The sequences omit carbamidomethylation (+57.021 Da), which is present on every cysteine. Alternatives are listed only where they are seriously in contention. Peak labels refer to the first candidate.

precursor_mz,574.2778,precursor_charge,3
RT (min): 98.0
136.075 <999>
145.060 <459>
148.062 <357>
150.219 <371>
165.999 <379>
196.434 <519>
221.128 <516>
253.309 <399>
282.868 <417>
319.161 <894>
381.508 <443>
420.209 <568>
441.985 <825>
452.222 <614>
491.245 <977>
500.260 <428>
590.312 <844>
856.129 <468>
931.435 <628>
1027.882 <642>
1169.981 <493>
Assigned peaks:
| m/z | ion |
|---|---|
| 136.075 | imm(Y) |
| 491.245 | y5 |
| 319.161 | y3 |
| 590.312 | y6 |
| 931.435 | b7 |
| 420.209 | y4 |
| 145.060 | a2 |
First choice: GDYYRYLAEVATGDK
Certainty: 90%
Other candidates: -
PTMs: none; Theoretical neutral mass: 1719.8104 Da; Error: +0.7 ppm; Intensity explained: 44%; Bonds covered: 5 of 14; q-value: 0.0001; From protein: Tyrosine 3-monooxygenase/tryptophan 5-monooxygenase activation protein, beta polypeptide like (LOC115567184, A0A671V5M6); Position in protein: 127-141; Protein's organism: Sparus aurata; Neutral mass: 1719.812 Da; Residues whose order the peaks leave open: G1-L7, A8-E9, G13-K15

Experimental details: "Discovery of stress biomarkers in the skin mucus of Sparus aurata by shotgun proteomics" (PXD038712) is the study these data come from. The sample analysed here came from Sparus aurata. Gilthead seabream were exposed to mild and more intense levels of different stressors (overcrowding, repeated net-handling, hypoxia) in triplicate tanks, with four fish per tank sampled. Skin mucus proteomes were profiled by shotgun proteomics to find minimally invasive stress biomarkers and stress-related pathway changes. Conditions of this sample: material: skin mucus; treatment: hypoxia. The digestion used trypsin. The data come from Q Exactive.